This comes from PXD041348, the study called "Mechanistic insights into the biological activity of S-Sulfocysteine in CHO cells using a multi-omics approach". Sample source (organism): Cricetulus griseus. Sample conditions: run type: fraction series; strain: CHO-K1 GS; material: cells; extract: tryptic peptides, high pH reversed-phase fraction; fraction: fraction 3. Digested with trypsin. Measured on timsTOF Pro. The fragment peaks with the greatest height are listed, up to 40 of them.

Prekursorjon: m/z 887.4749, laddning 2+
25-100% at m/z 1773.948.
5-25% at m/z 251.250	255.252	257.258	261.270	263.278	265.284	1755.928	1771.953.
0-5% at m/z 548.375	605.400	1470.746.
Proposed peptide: [+304.2071]-LSSSSSNDSGPK[+304.2071]
How sure: 60%
Neutral mass: 1772.935 Da
Annotation: 548.375 [y2]; 605.400 [y3]; 1773.948 [precursor]